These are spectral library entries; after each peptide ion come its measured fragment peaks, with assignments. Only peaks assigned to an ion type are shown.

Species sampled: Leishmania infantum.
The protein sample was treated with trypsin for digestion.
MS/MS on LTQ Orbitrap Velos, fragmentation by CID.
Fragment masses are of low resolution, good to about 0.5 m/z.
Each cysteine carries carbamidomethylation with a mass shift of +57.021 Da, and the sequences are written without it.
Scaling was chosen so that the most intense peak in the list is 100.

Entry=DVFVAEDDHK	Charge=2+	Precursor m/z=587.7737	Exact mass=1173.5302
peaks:
- 187.1 (8) [a2];
- 215.1 (7) [b2];
- 284.3 (4) [y2];
- 362.2 (30) [b3];
- 363.3 (7) [b3 13C];
- 399.2 (5) [y3];
- 433.3 (5) [a4];
- 461.2 (11) [b4];
- 462.3 (3) [b4 13C];
- 480.9 (100) [y8(2+)];
- 530.3 (12) [y9(2+)];
- 532.3 (7) [b5];
- 578.7 (24) [parent-H2O(2+)];
- 625.4 (5) [y5-H2O];
- 643.3 (22) [y5];
- 644.3 (6) [y5 13C];
- 661.4 (4) [b6];
- 696.3 (7) [y6-H2O];
- 697.4 (4) [y6-H2O 13C];
- 714.3 (59) [y6];
- 715.3 (26) [y6 13C];
- 776.4 (3) [b7];
- 813.4 (34) [y7];
- 814.4 (14) [y7 13C];
- 942.4 (2) [y8-H2O];
- 960.5 (25) [y8];
- 961.5 (14) [y8 13C];
- 1028.5 (5) [b9]
ID confidence: confident, 99%

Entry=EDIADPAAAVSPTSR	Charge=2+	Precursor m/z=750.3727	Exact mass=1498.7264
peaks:
- 340.2 (9) [b3-H2O];
- 411.3 (6) [b4-H2O];
- 460.2 (29) [y4];
- 461.3 (8) [y4 13C];
- 526.2 (10) [b5-H2O];
- 544.2 (27) [b5];
- 545.2 (12) [b5 13C];
- 547.3 (100) [y5];
- 548.3 (29) [y5 13C];
- 646.4 (24) [y6];
- 647.4 (12) [y6 13C];
- 712.5 (8) [b7];
- 717.4 (40) [y7];
- 718.5 (24) [y7 13C];
- 741.7 (18) [parent-H2O(2+)];
- 765.4 (9) [b8-H2O];
- 783.4 (26) [b8];
- 784.5 (13) [b8 13C];
- 788.5 (14) [y8];
- 789.5 (7) [y8 13C];
- 836.5 (8) [b9-H2O];
- 837.5 (6) [b9-H2O 13C];
- 854.5 (15) [b9];
- 855.5 (8) [b9 13C];
- 935.5 (15) [b10-H2O];
- 953.6 (65) [b10];
- 954.6 (42) [b10 13C];
- 956.6 (96) [y10];
- 957.6 (71) [y10 13C];
- 1040.6 (19) [b11];
- 1041.7 (14) [b11 13C];
- 1071.7 (27) [y11];
- 1072.6 (19) [y11 13C];
- 1142.7 (16) [y12];
- 1143.7 (10) [y12 13C]
ID confidence: confident, 99%